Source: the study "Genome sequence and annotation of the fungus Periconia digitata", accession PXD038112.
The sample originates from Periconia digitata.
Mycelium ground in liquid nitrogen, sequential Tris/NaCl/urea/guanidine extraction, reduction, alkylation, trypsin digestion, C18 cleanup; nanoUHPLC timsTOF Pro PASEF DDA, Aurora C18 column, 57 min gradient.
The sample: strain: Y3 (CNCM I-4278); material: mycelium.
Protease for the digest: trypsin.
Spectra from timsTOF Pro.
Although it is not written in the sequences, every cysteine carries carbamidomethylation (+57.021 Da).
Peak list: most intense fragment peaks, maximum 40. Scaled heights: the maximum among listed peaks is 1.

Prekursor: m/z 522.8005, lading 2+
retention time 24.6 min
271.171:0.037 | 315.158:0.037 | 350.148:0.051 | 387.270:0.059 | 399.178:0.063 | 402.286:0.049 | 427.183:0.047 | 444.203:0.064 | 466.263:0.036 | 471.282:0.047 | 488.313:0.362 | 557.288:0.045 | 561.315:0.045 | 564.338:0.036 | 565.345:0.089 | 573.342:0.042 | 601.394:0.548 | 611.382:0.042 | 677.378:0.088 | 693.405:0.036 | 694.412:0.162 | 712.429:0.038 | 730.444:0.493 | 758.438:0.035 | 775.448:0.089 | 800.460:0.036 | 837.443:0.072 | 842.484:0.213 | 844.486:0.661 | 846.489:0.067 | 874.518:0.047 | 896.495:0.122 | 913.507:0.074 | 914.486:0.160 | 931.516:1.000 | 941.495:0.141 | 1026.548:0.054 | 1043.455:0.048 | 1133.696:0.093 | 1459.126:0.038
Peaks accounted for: 387.270 -> y3 +VLR; 488.313 -> y4 +T; 601.394 -> y5 +L; 730.444 -> y6 +E; 844.486 -> y7 +N; 931.516 -> y8 +S; 466.263 -> y8^2; 444.203 -> b4; 557.288 -> b5 +L; 271.171 -> y2-17; 471.282 -> y4-17; 712.429 -> y6-18; 913.507 -> y8-18; 914.486 -> y8-17; 427.183 -> b4-17
Match: LSNELTVLR
ID confidence: 0.99
Mods: none
Molecular formula: C45H81N13O15
Share of listed intensity explained: 67%
Bonds covered: 6 of 8
Source protein: Protein CASP (PDIGIT_LOCUS9597, A0A9W4UIB9)
Residues: 453-461